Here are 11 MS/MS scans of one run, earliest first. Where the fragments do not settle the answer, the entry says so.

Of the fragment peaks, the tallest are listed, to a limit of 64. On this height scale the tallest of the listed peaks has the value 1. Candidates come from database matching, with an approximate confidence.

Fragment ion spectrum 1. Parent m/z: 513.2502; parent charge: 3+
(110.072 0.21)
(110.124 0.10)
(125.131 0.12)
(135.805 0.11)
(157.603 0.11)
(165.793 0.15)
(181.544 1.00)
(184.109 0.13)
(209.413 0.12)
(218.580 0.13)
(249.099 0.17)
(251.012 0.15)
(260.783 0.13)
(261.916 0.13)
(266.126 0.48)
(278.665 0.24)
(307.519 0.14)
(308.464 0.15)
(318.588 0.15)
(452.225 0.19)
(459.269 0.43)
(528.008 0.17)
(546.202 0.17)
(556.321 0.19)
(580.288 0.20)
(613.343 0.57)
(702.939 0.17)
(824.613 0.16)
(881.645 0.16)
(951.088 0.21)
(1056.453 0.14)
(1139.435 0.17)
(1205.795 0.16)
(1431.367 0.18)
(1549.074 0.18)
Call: HQSVQTEDGPGGVAR
Match confidence: 0.90
Bond coverage: 6 of 14
Protein match: Microtubule-associated serine/threonine-protein kinase 1 (Mast1, Q9R1L5)
Residues: 1392-1406
Ion assignments:
Imm-H 110.07
b2-NH3 249.10
b2 266.13
y6²⁺ 278.67
b4 452.23
y5 459.27
y6 556.32
b5 580.29
y7 613.34

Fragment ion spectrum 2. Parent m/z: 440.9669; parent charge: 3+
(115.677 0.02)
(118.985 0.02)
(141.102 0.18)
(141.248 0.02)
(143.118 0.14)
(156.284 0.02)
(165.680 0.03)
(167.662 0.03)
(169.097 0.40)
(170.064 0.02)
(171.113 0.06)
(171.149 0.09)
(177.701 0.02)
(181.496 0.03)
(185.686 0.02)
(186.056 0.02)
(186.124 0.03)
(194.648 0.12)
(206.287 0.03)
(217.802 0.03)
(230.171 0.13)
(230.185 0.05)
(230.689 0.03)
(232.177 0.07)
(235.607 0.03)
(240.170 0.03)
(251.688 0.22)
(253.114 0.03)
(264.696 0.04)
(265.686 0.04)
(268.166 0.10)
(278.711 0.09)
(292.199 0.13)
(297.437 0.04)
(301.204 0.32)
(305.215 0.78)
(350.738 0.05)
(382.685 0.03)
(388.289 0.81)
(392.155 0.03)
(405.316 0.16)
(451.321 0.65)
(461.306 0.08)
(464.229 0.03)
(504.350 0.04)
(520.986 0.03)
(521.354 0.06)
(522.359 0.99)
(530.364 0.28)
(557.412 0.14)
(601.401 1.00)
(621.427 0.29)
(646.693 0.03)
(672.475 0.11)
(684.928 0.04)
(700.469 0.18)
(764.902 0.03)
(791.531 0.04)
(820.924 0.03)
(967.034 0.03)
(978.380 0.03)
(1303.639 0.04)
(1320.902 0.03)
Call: K[TMTpro]PAVVAK[TMTpro]
Match confidence: 0.60
Alternatives: none of these 0.40
Ion assignments:
internal PA-CO 141.10
internal AV-CO 143.12
internal PA 169.10
internal AV 171.11
b2²⁺ 265.69
internal PAV 268.17
b3-H2O²⁺ 292.20
b3²⁺ 301.20
intact tag 305.22
b4²⁺ 350.74
a1 405.32
y1 451.32
y2-H2O 504.35
y2 522.36
b2 530.36
b3 601.40
y3 621.43
a4 672.48
b4 700.47
y5 791.53

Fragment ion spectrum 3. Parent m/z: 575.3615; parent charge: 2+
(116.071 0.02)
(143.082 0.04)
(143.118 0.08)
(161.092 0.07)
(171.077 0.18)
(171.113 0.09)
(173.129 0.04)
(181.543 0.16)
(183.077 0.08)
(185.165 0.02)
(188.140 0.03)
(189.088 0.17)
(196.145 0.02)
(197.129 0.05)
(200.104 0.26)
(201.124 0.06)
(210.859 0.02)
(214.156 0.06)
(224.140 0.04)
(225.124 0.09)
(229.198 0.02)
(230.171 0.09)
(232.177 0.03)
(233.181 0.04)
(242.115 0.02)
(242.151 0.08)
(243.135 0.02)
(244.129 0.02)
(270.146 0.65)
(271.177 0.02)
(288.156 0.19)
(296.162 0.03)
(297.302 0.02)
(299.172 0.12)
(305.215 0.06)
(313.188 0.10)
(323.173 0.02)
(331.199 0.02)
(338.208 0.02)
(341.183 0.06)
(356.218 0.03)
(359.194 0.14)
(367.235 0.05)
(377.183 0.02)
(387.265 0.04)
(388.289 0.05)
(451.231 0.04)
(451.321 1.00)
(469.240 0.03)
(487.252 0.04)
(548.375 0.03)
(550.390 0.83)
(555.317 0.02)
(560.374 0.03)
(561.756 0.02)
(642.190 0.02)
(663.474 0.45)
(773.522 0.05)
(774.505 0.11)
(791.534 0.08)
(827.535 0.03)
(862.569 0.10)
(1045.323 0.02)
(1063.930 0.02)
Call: STVAQLVK[TMTpro]
Match confidence: 0.99
Bond coverage: 6 of 7
Protein match: ATP synthase F(1) complex subunit alpha, mitochondrial (Atp5f1a, Q03265)
Residues: 254-261
Ion assignments:
internal VA-CO 143.12
a2 161.09
b2-H2O 171.08
internal VA 171.11
internal TV-CO 173.13
b2 189.09
internal AQ 200.10
internal TV 201.12
internal QL-CO 214.16
internal QL 242.15
b3-H2O 270.15
b3 288.16
internal VAQ 299.17
intact tag 305.22
internal AQL 313.19
a4 331.20
b4-H2O 341.18
b4 359.19
y1 451.32
b5-H2O 469.24
b5 487.25
y2 550.39
y3 663.47
y4-H2O 773.52
y4-NH3 774.51
y4 791.53
y5 862.57

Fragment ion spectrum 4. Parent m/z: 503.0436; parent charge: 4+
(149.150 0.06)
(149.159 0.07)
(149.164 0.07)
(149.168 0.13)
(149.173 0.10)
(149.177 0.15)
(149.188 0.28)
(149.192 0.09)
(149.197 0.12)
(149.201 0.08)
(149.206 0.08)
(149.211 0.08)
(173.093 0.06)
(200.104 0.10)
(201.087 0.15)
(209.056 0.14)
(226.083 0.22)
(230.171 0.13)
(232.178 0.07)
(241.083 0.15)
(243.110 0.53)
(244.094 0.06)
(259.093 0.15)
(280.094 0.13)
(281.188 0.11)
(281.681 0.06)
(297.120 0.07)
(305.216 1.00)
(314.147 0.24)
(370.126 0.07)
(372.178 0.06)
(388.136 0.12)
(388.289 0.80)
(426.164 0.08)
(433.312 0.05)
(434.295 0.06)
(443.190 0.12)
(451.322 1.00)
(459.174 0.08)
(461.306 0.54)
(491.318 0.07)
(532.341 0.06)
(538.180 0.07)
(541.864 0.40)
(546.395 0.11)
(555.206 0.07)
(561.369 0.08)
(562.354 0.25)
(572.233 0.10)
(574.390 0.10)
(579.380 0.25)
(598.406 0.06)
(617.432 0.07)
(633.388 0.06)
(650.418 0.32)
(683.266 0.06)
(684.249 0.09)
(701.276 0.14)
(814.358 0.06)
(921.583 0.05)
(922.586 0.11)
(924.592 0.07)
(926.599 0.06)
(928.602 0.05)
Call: NQAEEELIK[TMTpro]AQK[TMTpro]
Match confidence: 0.99
Bond coverage: 10 of 11
Protein match: Myc box-dependent-interacting protein 1 (Bin1, O08539)
Residues: 203-214
Ion assignments:
internal AE-CO 173.09
internal QA 200.10
internal AE 201.09
b2-NH3 226.08
internal EE-H2O 241.08
b2 243.11
internal EE 259.09
y2-NH3²⁺ 281.68
b3-NH3 297.12
intact tag 305.22
b3 314.15
internal EEE-H2O 370.13
internal EEL 372.18
internal EEE 388.14
b4-NH3 426.16
y1-H2O 433.31
y1-NH3 434.30
b4 443.19
y1 451.32
internal AEEE 459.17
y4²⁺ 541.86
internal IK[TMTpro] 546.40
b5-NH3 555.21
y2-H2O 561.37
y2-NH3 562.35
b5 572.23
y2 579.38
y5²⁺ 598.41
internal IK[TMTpro]A 617.43
y3-NH3 633.39
y3 650.42
b6-H2O 683.27
b6-NH3 684.25
b6 701.28
b7 814.36

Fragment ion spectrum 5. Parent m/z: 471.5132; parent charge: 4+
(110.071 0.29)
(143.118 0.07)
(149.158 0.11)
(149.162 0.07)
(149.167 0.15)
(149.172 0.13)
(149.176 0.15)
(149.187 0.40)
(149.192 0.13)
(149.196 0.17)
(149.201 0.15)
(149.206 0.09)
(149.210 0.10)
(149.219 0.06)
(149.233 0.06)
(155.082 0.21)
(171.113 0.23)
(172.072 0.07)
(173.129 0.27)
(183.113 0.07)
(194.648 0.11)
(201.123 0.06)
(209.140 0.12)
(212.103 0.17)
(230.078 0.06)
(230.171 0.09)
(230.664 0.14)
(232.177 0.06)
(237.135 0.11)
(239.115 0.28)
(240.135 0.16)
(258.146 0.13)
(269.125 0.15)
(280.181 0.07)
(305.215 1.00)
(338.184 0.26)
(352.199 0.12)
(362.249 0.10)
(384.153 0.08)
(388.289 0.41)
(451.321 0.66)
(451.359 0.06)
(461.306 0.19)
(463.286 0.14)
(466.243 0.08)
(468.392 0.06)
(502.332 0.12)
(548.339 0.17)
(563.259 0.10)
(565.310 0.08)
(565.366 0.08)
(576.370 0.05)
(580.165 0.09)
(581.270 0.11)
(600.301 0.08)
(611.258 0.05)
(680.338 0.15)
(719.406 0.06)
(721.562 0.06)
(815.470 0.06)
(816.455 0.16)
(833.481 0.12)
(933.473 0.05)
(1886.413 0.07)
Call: IGSLDNITHVPGGGNK[TMTpro]
Match confidence: 0.90
Bond coverage: 6 of 15
Protein match: Microtubule-associated protein tau (Mapt, P10637)
Residues: 646-661
Ion assignments:
Imm-H 110.07
a2 143.12
b2 171.11
internal GGG 172.07
internal PGG 212.10
b3-H2O 240.14
b3 258.15
internal PGGG 269.13
intact tag 305.22
internal THV 338.18
internal ITH 352.20
y1 451.32
internal NITH 466.24
y2-NH3 548.34
b11-H2O²⁺ 565.31
y2 565.37
b6 600.30
y5-NH3 719.41
y6-NH3 816.46
y6 833.48
b9-H2O 933.47

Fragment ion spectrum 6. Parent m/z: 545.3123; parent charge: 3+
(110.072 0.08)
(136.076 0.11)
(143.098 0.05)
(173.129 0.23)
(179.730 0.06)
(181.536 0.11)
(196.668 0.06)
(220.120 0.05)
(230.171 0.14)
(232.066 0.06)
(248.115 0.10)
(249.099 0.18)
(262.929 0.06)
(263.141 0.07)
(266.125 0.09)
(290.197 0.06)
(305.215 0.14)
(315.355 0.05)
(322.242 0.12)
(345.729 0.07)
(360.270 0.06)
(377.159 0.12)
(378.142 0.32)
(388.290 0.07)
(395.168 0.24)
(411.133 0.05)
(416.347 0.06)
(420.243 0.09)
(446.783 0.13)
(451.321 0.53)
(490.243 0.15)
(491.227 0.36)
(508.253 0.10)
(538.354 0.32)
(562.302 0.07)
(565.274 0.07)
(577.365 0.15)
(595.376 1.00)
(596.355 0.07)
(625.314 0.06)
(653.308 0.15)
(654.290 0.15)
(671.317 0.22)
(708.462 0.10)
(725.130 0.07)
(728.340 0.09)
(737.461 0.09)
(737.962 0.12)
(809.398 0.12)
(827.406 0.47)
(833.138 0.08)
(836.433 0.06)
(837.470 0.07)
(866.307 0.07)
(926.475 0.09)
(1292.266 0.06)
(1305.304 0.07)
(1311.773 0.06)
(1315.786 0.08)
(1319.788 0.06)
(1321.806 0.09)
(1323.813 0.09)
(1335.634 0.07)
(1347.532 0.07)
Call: QHELYVGVLGSK[TMTpro]
Match confidence: 0.99
Bond coverage: 9 of 11
Protein match: N(G),N(G)-dimethylarginine dimethylaminohydrolase 1 (Ddah1, Q9CWS0)
Residues: 46-57
Ion assignments:
Imm-H 110.07
Imm-Y 136.08
b2-H2O 248.12
b2-NH3 249.10
internal YV 263.14
b2 266.13
intact tag 305.22
y4-H2O²⁺ 345.73
b3-H2O 377.16
b3-NH3 378.14
b3 395.17
y1 451.32
b4-H2O 490.24
b4-NH3 491.23
b4 508.25
y2 538.35
y3-H2O 577.37
y3 595.38
b5-H2O 653.31
b5-NH3 654.29
b5 671.32
y4 708.46
b7-H2O 809.40
b7 827.41
b8 926.48

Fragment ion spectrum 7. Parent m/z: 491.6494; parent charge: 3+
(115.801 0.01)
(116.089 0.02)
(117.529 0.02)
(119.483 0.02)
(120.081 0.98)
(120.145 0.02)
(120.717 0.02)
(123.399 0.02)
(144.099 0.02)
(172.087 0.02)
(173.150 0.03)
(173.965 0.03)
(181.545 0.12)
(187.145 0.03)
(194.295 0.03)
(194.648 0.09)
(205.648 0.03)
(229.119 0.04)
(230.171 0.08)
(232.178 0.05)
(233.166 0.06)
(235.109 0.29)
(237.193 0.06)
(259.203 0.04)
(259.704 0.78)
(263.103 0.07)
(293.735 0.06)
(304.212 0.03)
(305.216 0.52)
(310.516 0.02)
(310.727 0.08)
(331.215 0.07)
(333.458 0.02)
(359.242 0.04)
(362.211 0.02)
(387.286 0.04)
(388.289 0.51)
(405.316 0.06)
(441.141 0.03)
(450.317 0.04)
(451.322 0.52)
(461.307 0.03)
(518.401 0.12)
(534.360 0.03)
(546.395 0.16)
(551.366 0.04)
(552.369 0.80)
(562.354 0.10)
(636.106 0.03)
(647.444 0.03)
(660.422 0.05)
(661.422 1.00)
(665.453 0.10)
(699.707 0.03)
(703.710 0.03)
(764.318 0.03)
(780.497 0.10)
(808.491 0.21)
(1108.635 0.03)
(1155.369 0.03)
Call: K[TMTpro]IDFLTK[TMTpro]
Match confidence: 0.70
Alternatives: none of these 0.30
Ion assignments:
Imm-F 120.08
internal ID 229.12
internal DF-CO 235.11
internal DF 263.10
intact tag 305.22
b3²⁺ 331.22
internal FLT 362.21
a1 405.32
y1 451.32
a2 518.40
y2-H2O 534.36
b2 546.40
y2 552.37
y3-H2O 647.44
b3 661.42
y3 665.45
a4 780.50
b4 808.49

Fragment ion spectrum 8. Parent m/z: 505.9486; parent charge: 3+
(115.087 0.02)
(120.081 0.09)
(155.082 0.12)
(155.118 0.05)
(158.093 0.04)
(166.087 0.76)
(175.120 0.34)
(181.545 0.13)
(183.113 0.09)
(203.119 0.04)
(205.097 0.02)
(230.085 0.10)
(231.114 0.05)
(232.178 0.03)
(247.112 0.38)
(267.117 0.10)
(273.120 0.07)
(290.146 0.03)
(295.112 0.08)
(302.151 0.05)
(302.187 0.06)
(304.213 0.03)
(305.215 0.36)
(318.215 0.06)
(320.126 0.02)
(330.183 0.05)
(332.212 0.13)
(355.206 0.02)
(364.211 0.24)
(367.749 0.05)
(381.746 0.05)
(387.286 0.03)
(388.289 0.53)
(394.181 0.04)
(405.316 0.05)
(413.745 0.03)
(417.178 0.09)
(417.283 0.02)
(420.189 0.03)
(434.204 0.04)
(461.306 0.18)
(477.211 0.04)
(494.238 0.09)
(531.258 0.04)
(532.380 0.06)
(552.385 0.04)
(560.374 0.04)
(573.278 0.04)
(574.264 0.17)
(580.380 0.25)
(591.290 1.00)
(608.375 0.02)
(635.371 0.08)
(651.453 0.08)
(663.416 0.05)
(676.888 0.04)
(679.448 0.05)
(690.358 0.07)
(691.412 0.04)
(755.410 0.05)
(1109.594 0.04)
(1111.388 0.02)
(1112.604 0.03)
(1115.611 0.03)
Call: VM[Oxidation]FK[TMTpro]VPGFDR
Match confidence: 0.99
Bond coverage: 7 of 9
Protein match: Acyl-coenzyme A thioesterase 13 (Acot13, Q9CQR4)
Residues: 14-23
Ion assignments:
Imm-F 120.08
y1-NH3 158.09
y1 175.12
b2-CH4SO 183.11
b2 247.11
y2-NH3 273.12
y2 290.15
internal PGF 302.15
intact tag 305.22
internal GFD 320.13
b3-CH4SO 330.18
b3 394.18
b4²⁺ 413.75
internal PGFD 417.18
y3-NH3 420.19
y4-NH3 477.21
y4 494.24
y5-H2O 573.28
y5-NH3 574.26
y5 591.29
y8²⁺ 635.37
internal FK[TMTpro]V 679.45
y6 690.36

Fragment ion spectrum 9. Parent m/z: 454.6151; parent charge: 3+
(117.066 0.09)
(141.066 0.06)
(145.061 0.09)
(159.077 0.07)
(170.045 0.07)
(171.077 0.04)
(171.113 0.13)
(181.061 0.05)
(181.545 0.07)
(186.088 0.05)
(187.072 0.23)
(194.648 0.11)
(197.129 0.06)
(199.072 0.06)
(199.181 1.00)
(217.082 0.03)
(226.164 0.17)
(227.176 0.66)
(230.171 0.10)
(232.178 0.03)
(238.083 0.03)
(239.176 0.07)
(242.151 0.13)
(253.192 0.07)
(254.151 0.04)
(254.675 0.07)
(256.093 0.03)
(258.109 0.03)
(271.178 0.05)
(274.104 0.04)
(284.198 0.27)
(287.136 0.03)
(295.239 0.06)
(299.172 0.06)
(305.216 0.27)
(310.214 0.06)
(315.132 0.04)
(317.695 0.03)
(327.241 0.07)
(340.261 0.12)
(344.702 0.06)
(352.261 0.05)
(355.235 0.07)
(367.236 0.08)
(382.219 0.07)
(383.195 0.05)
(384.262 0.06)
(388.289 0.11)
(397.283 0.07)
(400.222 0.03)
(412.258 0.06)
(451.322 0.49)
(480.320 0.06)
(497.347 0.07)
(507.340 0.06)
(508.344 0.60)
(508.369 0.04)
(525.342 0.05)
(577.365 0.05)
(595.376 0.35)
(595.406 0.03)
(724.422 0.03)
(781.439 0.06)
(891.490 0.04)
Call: [TMTpro]-ARPHSGK[TMTpro] as its M+1 isotope
Match confidence: 0.70
Alternatives: none of these 0.30
Ion assignments:
y1²⁺ 226.16
y2²⁺ 254.68
intact tag 305.22
y1 451.32
y2 508.34
y3-H2O 577.37
y3 595.38

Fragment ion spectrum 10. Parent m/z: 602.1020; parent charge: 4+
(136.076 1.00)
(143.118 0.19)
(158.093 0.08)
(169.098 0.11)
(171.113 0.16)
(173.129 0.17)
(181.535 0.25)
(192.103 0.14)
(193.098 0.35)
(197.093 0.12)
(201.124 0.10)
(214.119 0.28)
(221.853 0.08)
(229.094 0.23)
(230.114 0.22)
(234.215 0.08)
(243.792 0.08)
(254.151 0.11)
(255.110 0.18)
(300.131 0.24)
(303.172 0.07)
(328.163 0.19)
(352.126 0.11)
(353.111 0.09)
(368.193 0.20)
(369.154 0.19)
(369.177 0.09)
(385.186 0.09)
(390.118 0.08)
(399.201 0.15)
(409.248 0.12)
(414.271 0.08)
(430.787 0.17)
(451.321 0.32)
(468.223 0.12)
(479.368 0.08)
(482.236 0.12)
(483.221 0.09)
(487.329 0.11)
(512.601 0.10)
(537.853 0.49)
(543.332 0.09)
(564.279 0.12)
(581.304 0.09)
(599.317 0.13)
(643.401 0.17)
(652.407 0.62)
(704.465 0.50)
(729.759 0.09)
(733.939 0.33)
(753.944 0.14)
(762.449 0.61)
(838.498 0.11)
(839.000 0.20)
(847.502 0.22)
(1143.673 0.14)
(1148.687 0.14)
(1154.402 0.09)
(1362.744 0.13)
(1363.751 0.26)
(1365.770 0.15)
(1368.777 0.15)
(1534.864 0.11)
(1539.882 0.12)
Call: VNNASLIGLGYTQTLRPGVK[TMTpro]
Match confidence: 0.99
Bond coverage: 13 of 19
Protein match: Non-selective voltage-gated ion channel VDAC3 (Vdac3, Q60931)
Residues: 237-256
Ion assignments:
Imm-Y 136.08
internal IG-CO 143.12
internal IG 171.11
internal SL-CO 173.13
b2-NH3 197.09
internal SL 201.12
b2 214.12
internal NN 229.09
internal TQ 230.11
internal PGV 254.15
internal NNA 300.13
b3 328.16
b4 399.20
y5²⁺ 430.79
y1 451.32
b5-H2O 468.22
y6²⁺ 487.33
y7²⁺ 537.85
b6-H2O 581.30
b6 599.32
y9-H2O²⁺ 643.40
y9²⁺ 652.41
y4 704.47
y10²⁺ 733.94
y11²⁺ 762.45
y13-H2O²⁺ 838.50
y13-H2O²⁺ iso1 839.00
y13²⁺ 847.50

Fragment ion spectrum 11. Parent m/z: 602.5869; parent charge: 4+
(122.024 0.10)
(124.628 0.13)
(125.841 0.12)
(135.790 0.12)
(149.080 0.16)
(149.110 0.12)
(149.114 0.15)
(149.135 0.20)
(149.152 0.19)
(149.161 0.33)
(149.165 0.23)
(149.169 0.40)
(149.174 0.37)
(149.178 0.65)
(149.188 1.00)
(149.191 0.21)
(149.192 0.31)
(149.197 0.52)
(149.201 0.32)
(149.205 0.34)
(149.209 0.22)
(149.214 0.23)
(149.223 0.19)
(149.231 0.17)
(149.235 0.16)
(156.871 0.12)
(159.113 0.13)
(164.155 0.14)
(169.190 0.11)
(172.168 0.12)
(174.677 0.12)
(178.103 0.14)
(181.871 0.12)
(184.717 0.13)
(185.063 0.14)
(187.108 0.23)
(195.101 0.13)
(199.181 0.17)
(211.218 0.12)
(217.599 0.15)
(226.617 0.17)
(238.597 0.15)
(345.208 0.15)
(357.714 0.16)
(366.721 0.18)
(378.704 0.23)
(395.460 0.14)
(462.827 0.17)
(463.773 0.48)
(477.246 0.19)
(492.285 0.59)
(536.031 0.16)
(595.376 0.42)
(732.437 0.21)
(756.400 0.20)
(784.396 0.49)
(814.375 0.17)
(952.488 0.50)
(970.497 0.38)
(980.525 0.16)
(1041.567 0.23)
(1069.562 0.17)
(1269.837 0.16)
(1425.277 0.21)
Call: NSDRTPLVSVLLEGPPHSGK[TMTpro]
Match confidence: 0.90
Bond coverage: 7 of 19
Protein match: Vesicle-fusing ATPase (Nsf, P46460)
Residues: 530-549
Ion assignments:
y4-H2O²⁺ 357.71
y4²⁺ 366.72
y6²⁺ 463.77
y7²⁺ 492.29
y3 595.38
y4 732.44
a7 756.40
b7 784.40
b9-H2O 952.49
b9 970.50
a10 1041.57
b10 1069.56

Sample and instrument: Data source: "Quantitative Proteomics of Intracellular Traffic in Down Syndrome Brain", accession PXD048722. The sample was prepared from Mus musculus. Cortex synaptic (Triton-insoluble) fraction; urea/thiourea extraction, barocycler trypsin digestion, TMTpro 16plex labelling, high-pH reversed-phase fractionation with concatenation; nanoLC C18 on Orbitrap Eclipse with FAIMS (CV -45/-60/-75), HCD MS2. Recorded for this sample: strain: Ts65Dn x B6C3F1 offspring; material: cerebral cortex synaptic fraction; extract: Triton-insoluble synaptic fraction. Digestion protease: trypsin.